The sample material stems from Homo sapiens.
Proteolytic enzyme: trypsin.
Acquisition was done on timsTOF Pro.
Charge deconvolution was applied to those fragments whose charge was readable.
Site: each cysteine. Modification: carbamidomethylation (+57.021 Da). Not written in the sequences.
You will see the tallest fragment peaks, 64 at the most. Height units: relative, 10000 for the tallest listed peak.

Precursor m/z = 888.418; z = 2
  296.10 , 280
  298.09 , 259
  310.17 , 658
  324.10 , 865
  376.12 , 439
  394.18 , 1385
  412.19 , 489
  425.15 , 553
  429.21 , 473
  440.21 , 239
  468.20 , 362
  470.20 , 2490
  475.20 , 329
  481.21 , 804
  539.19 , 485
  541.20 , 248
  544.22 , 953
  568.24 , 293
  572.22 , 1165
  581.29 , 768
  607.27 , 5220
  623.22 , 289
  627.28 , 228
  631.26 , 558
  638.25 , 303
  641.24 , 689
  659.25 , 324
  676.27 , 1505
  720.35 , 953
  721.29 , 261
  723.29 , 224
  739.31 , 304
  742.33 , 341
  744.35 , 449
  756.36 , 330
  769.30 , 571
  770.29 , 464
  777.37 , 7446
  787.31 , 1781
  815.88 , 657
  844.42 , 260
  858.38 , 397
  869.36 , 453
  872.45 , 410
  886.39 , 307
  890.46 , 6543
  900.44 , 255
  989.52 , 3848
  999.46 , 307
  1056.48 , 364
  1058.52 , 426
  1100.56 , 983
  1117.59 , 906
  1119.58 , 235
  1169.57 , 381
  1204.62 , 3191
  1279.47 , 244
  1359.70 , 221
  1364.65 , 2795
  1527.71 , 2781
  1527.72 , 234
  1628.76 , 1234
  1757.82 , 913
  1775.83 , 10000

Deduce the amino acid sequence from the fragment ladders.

Neutral mass 1774.821 Da (precursor m/z 888.418, 2+).

y series, C-terminal residue first, counted from water plus a proton (19.018):
y2 310.17: +291.15 = a gap that fits K + Y (order open)
y3 470.20: +160.03 = C(+57.02)
y4 607.27: +137.07 = H
y5 720.35: +113.08 = L/I
y6 777.37: +57.02 = G
y7 890.46: +113.09 = L/I
y8 989.52: +99.06 = V
y9 1117.59: +128.07 = Q
y10 1204.62: +87.03 = S
y11 1364.65: +160.03 = C(+57.02)
y12 1527.71: +163.06 = Y
y13 1628.76: +101.05 = T
Last y ion to whole peptide (MH+): 147.07 = F

b ions read from the N-terminal end; the starting point is a proton (1.007):
b 412.19: +411.18 = residues left unassigned
b 572.22: +160.03 = C(+57.02)
b 659.25: +87.03 = S
b 787.31: +128.06 = Q
b 886.39: +99.08 = V
b 999.46: +113.07 = L/I
b 1056.48: +57.02 = G
b 1169.57: +113.09 = L/I

Sequence with mass gaps: FTYCSQVLGLHC[291.15]. L is written for L/I.

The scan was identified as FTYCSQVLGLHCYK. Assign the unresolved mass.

- YK: calculated 291.158, observed 291.15
Its calculated mass is 1774.817 Da, and the precursor gives 1774.821.

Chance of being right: 99%
Annotation: 296.10 [internal YC-CO], 310.17 [y2], 324.10 [internal YC], 394.18 [b3-H2O], 412.19 [b3], 425.15 [internal TYC], 468.20 [internal GLHC], 470.20 [y3], 475.20 [internal CSQV], 539.19 [internal YCSQ], 544.22 [a4], 572.22 [b4], 607.27 [y4], 641.24 [b5-H2O], 659.25 [b5], 720.35 [y5], 769.30 [b6-H2O], 770.29 [b6-NH3], 777.37 [y6], 787.31 [b6], 858.38 [a7], 869.36 [b7-NH3], 886.39 [b7], 890.46 [y7], 989.52 [y8], 999.46 [b8], 1056.48 [b9], 1100.56 [y9-NH3], 1117.59 [y9], 1169.57 [b10], 1204.62 [y10], 1364.65 [y11], 1527.71 [y12], 1628.76 [y13], 1775.83 [p]